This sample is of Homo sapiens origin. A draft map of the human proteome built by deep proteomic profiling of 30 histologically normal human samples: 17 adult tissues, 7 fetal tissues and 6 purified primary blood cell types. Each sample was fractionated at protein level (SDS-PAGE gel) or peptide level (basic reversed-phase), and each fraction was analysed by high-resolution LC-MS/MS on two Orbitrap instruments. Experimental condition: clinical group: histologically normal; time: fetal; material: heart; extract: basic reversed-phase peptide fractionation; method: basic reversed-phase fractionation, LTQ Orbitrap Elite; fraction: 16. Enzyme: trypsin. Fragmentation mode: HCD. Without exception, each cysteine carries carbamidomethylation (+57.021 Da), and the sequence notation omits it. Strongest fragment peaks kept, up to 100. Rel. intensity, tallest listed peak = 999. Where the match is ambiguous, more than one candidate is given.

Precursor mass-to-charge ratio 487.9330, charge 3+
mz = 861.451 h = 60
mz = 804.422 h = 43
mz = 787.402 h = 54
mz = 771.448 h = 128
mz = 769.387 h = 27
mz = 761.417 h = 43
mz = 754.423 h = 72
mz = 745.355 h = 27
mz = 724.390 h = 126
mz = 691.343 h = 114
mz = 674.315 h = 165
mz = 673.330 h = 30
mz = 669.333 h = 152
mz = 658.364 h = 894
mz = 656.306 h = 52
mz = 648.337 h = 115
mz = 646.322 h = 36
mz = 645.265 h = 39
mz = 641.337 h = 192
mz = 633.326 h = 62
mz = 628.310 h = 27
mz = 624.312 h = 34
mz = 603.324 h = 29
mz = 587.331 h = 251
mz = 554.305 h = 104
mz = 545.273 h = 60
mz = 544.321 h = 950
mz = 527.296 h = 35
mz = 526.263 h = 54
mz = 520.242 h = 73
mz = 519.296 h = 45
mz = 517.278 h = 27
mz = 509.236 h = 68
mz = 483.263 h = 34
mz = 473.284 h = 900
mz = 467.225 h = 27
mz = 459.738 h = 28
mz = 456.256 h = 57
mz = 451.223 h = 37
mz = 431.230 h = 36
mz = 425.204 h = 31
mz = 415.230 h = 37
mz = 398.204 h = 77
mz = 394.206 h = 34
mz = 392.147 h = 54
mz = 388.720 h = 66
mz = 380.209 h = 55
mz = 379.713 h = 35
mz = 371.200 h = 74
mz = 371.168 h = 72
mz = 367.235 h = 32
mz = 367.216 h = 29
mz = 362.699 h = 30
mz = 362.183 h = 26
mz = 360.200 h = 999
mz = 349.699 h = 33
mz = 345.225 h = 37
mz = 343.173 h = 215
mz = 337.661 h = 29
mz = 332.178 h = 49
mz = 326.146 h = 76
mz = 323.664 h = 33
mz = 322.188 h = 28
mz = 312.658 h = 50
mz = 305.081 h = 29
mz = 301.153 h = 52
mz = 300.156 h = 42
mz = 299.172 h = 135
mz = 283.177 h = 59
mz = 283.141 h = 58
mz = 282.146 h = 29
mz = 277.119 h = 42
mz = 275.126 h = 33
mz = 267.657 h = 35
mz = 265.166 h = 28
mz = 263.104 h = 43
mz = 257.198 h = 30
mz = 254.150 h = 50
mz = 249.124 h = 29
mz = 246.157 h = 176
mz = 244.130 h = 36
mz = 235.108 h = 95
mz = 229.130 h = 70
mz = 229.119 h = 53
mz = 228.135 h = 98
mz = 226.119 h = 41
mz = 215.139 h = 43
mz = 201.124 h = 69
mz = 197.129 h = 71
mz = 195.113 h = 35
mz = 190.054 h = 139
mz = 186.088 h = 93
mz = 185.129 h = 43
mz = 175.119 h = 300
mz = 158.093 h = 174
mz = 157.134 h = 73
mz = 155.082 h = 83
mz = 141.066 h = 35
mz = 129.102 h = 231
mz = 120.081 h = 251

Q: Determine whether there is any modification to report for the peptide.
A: The answer is yes: carbamylation on the N-terminus.

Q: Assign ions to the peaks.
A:
120.081: imm F
157.134: int(AL-CO)
158.093: y1-NH3
175.119: y1
185.129: int(AL)
186.088: int(NA)
228.135: int(LN)
229.130: y2-NH3
235.108: int(DF-CO)
244.130: int(KD)
246.157: y2
249.124: int(FE-CO)
263.104: int(DF)
277.119: int(FE)
283.177: b2-NH3
299.172: int(LNA)
337.661: b5-NH3++
343.173: y3-NH3
360.200: y3
392.147: int(DFE)
394.206: b6-NH3++
398.204: b3-NH3
415.230: b3
451.223: b7-NH3++
456.256: y4-NH3
459.738: b7++
473.284: y4
520.242: int(KDFE)
527.296: y5-NH3
544.321: y5
545.273: b4-NH3
641.337: y6-NH3
658.364: y6
673.330: b5-H2O
674.315: b5-NH3
691.343: b5
754.423: y7-NH3
771.448: y7
787.402: b6-NH3
804.422: b6

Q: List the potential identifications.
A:
#1 [Carbamyl]-KKDFELNALNAR: 0.98

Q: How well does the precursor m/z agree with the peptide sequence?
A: Calculation gives m/z 487.9318, hence an error of +2.5 ppm.

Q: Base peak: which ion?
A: The signal at m/z 360.200 corresponds to y3, namely the last 3 residues (NAR), charge 1+.

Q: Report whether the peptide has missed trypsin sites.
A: After K1 and K2; 2 in total.